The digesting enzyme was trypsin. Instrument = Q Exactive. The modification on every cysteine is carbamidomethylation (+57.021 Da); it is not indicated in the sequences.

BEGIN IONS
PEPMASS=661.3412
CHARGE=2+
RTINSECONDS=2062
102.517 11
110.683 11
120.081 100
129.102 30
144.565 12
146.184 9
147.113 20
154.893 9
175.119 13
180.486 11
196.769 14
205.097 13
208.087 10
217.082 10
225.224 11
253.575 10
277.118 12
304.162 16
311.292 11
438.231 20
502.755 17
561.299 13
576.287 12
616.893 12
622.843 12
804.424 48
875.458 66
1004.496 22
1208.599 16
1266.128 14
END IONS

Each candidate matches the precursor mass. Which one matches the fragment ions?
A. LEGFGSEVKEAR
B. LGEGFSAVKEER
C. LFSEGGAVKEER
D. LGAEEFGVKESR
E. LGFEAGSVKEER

The answer is LGFEAGSVKEER, option E. Matched b and y ions stand at 4 for A, 5 for B, 4 for C, 3 for D and 10 for E.

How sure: 0.99
Assignments:
- 120.081: imm(F)
- 175.119: y1
- 205.097: internal GF
- 277.118: internal FE
- 304.162: y2
- 438.231: y8^2
- 502.755: y9^2
- 561.299: y4
- 576.287: y10^2
- 804.424: y7
- 875.458: y8
- 1004.496: y9
- 1208.599: y11